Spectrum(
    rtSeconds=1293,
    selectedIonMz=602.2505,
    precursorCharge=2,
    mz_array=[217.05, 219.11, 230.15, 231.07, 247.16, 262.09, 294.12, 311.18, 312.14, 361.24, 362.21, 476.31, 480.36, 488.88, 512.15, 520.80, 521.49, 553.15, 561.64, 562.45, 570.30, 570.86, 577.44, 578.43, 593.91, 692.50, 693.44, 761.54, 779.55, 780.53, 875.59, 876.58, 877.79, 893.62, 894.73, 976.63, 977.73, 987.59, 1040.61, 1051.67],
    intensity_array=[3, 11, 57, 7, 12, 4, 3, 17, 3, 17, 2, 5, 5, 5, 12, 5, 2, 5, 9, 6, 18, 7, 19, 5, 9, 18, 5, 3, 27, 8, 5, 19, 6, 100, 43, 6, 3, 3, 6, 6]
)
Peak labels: 361.24 -> y3 +SVR, 476.31 -> y4 +D, 577.44 -> y5 +T, 692.50 -> y6 +D, 779.55 -> y7 +S, 893.62 -> y8 +N, 1040.61 -> y9 +M[+15.9949], 520.80 -> y9 2+, 311.18 -> b2 +YM[+15.9949], 761.54 -> y7-H2O, 875.59 -> y8-H2O, 876.58 -> y8-NH3, 512.15 -> b4 or y9-H2O 2+, 362.21 -> y3 M+1, 578.43 -> y5 M+1, 693.44 -> y6 M+1, 780.53 -> y7 M+1, 894.73 -> y8 M+1
Peptide: YM[+15.9949]NSDTDSVR
Probability correct: 0.99
Other possibilities: none in contention
PTMs: oxidation on M2; Chemical formula: C47H74N14O21S; Theoretical neutral mass: 1202.4874 Da; Mass error: -0.8 ppm; Bonds covered: 7 of 9; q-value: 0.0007; Precursor neutral mass: 1202.486 Da; Cleavage: one end was not made by the enzyme

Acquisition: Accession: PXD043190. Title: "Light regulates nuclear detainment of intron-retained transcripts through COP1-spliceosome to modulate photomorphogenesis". Sample source (organism): Arabidopsis thaliana. Conditions of this sample: genotype: DCS4 overexpression (Flag tag); treatment: immunoprecipitation bait DCS4 (Flag tag). Proteins were proteolysed with trypsin. The instrument in this experiment was Orbitrap Fusion; ions were fragmented by HCD. The fragment scans are low resolution (about ±0.5 m/z).